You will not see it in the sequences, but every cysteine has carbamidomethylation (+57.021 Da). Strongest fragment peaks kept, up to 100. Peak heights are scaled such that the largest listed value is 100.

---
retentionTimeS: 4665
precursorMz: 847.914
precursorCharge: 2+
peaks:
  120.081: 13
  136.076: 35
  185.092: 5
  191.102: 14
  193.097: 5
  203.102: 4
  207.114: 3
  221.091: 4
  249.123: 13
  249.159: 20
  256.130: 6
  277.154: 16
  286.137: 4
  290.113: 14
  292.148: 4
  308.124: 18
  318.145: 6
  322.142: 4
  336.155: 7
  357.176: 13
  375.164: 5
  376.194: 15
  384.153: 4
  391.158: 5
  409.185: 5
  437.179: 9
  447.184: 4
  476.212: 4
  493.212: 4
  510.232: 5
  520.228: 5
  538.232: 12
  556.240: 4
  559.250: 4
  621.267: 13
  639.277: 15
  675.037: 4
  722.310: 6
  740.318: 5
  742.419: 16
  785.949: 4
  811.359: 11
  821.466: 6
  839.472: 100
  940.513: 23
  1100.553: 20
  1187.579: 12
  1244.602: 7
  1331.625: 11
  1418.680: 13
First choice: LYSSGSCTPPGLVGGSR (prob. 0.99)
PTMs: only the fixed ones | Elemental formula: C71H115N21O25S | Theoretical neutral mass: 1693.8094 Da | Intensity explained: 52% | Cleavages seen: 9 of 16 | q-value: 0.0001 | Protein's organism: Mus musculus | Neutral mass: 1693.813 Da
Matched peaks:
| m/z | ion |
|---|---|
| 839.47 | y(9) |
| 136.08 | Y immonium |
| 940.51 | y(10) |
| 249.16 | a(2) |
| 1100.55 | y(11) |
| 277.15 | b(2) |
| 742.42 | y(8) |
| 376.19 | y(4) |
| 1418.68 | y(15) |
| 1187.58 | y(12) |
| 1331.63 | y(14) |
| 1244.60 | y(13) |
| 821.47 | y(9)-18 |

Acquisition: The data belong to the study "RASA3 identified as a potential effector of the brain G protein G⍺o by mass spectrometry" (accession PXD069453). The sample was obtained from Mus musculus. The sample: material: whole brain lysate immunoprecipitate; treatment: control IgG IP; extract: gel plug in-gel tryptic digest. Digestion enzyme: trypsin. The mass spectrometer was Q Exactive Plus.